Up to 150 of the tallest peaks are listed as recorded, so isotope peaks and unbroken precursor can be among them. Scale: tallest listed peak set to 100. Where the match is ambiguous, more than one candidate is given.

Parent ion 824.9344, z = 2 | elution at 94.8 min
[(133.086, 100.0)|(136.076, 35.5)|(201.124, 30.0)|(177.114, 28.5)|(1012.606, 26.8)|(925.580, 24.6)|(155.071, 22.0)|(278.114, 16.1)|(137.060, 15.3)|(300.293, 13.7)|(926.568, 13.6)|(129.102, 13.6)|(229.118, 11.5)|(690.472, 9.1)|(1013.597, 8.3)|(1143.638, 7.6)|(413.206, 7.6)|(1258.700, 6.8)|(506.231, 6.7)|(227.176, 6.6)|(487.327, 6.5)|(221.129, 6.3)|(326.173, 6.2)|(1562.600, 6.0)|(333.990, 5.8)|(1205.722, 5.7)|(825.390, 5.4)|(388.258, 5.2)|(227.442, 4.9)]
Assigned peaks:
136.076: immonium Y
201.124: a2+
1012.606: y9+
925.580: y8+
129.102: y1-H2O+
229.118: b2+
1143.638: y10+
413.206: SPLD internal
506.231: b4+
487.327: y4+
326.173: PLD internal
388.258: y3+
Plausible peptides:
1) DIYNMSPLDIVQIK 0.90
Theoretical neutral mass: 1647.8542 Da | Bond coverage: 6 of 13 | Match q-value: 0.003 | From protein: PHAX domain-containing protein, putative (PF3D7_1021900, Q8IJI4) | Measured neutral mass: 1647.854 Da | Stretches of unproven order: D1-I2, Y3-N4, P7-I10, Q12-K14

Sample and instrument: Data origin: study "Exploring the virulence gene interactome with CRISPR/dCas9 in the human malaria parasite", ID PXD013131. This one is from Plasmodium falciparum 3D7. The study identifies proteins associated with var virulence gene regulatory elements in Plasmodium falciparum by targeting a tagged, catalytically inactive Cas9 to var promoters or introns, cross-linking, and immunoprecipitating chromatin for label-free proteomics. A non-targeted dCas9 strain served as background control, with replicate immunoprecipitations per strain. Protein digestion was performed with trypsin. These are HCD spectra acquired on Q Exactive HF-X.